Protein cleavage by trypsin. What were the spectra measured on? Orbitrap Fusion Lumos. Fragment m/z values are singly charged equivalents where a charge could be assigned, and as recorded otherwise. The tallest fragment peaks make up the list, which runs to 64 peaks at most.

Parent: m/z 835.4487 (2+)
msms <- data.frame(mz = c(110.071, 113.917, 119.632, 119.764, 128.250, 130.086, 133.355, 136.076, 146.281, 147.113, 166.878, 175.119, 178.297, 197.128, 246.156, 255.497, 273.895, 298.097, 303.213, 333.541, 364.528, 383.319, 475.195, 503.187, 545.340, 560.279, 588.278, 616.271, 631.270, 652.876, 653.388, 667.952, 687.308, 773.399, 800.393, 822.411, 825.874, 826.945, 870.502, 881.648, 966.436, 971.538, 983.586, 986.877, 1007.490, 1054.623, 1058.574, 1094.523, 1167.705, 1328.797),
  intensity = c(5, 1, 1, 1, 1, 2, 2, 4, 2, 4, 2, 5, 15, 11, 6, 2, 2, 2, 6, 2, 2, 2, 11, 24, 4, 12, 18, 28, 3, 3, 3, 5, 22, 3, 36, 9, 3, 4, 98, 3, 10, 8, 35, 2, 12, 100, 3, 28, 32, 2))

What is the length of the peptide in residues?
Its length is 14 residues.

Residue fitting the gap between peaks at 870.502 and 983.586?
The residue matching the gap of 113.084 is leucine or isoleucine (L/I), residue mass 113.084.

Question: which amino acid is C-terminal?
That is arginine (R).

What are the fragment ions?
175.119 y1 +R
303.213 y2 +K
545.340 y4 +IE
870.502 y7 +PVE
983.586 y8 +L
1054.623 y9 +A
1167.705 y10 +I
503.187 b4
616.271 b5 +I
687.308 b6 +A
800.393 b7 +L
475.195 a4
588.278 a5
197.128 internal PV
110.071 imm(H)
136.076 imm(Y)

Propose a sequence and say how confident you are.
1) YSDHIALPVEIEKR, 0.99

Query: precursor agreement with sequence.
The calculated m/z is 835.4490, so the error is -0.4 ppm.

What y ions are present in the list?
y1, y2, y4, y7, y8, y9 and y10.

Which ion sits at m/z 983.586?
The identity of the m/z 983.586 peak is y8: the last 8 residues (LPVEIEKR), charge 1+.